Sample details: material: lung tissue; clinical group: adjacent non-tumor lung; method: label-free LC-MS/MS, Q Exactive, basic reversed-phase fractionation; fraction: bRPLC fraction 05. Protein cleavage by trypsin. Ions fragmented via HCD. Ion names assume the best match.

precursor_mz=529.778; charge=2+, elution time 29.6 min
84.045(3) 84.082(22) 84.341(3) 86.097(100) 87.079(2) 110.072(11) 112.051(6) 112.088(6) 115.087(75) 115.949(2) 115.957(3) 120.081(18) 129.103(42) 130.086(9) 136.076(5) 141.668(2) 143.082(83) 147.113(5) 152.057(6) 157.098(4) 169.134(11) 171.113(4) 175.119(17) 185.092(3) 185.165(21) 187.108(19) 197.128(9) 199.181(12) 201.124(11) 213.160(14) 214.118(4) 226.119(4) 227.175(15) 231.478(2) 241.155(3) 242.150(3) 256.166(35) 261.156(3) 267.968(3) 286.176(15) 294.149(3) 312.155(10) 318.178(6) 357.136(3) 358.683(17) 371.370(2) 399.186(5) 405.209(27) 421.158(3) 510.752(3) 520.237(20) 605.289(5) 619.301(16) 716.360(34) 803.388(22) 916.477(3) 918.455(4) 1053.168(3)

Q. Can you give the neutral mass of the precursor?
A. The value is 1057.541 Da, the product of (m/z − 1.00728) and 2.

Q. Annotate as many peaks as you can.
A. 86.10 immonium L/I, 143.08 b_1, 115.09 a_1, 129.10 y_1-H2O, 256.17 b_2, 716.36 y_7, 405.21 y_4, 803.39 y_8, 84.08 immonium K-NH3, 520.24 y_5, 358.68 y_7++, 619.30 y_6, 169.13 internal PV-CO, 201.12 internal LS, 312.16 internal PVD, 130.09 y_1-NH3, 197.13 internal PV, 318.18 y_3, 147.11 y_1, 399.19 internal SPVD, 157.10 internal SP-CO, 261.16 y_2, 916.48 y_9, 185.09 internal SP

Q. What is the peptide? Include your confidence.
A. (carb)-VLSPVDSGNK
Reliability: 99%

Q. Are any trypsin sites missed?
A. None present.